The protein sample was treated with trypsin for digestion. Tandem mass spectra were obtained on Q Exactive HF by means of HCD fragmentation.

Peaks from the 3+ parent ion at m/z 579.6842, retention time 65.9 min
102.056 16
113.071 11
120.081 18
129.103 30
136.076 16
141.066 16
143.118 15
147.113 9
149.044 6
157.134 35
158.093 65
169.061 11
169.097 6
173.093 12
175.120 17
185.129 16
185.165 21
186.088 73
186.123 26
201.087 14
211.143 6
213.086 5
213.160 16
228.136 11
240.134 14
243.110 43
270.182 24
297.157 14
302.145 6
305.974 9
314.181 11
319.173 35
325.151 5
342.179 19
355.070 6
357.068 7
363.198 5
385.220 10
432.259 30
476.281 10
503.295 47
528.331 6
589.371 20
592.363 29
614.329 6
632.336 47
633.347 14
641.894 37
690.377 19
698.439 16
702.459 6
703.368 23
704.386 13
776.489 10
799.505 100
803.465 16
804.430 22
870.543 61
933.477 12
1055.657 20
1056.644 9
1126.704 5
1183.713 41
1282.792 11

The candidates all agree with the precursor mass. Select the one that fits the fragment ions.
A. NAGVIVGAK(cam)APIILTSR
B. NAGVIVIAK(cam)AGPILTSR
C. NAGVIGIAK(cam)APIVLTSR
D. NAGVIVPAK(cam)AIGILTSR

A; NAGVIVGAK(cam)APIILTSR.

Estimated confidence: 0.90
Annotated peaks: {"a2": 158.093, "b2-NH3": 169.061, "int. AP": 169.097, "y1": 175.120, "int. VI-CO": 185.165, "b2": 186.088, "int. PI": 211.143, "int. VI": 213.160, "int. AGV": 228.136, "b3": 243.110, "int. GVI": 270.182, "a4": 314.181, "b4-NH3": 325.151, "b4": 342.179, "y3": 363.198, "int. GAK(cam)A": 385.220, "y4": 476.281, "y9++": 528.331, "y5": 589.371, "y11++": 592.363, "y12++": 641.894, "y13++": 698.439, "y6": 702.459, "y15++": 776.489, "y7": 799.505, "y8": 870.543, "y9": 1055.657, "y10": 1126.704, "y11": 1183.713, "y12": 1282.792}